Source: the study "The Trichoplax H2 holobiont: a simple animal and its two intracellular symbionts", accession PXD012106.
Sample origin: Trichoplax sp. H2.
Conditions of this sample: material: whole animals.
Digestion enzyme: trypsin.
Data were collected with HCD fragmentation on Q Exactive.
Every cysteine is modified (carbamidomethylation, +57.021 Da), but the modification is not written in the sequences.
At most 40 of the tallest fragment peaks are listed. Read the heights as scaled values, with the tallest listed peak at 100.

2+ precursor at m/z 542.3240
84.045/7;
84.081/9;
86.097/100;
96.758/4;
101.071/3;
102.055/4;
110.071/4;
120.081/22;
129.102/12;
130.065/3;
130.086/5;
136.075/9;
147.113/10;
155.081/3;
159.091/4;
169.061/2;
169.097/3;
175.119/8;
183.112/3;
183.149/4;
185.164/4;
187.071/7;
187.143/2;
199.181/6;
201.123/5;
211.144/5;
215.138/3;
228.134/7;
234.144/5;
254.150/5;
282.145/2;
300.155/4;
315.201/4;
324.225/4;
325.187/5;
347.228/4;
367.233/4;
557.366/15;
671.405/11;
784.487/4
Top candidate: EGIINPIISK - 0.99
Monoisotopic mass: 1082.6336 Da | Error: -0.1 ppm | Backbone bonds with an ion: 7 of 9 | Neutral mass: 1082.633 Da | Order taken from the database: E1-G2, P6-I7
Annotated peaks: 147.113 is y1, 234.144 is y2, 347.228 is y3, 557.366 is y5, 671.405 is y6, 784.487 is y7, 187.071 is b2, 300.155 is b3, 129.102 is y1-18, 130.086 is y1-17, 169.061 is b2-18, 282.145 is b3-18, 102.055 is a1, 183.112 is internal IS-18, 183.149 is internal PI-28, 201.123 is internal IS, 211.144 is internal PI, 228.134 is internal IN, 324.225 is internal PII, 325.187 is internal INP, 84.045 is Imm-E-18, 84.081 is Imm-K-17, 86.097 is Imm-L/I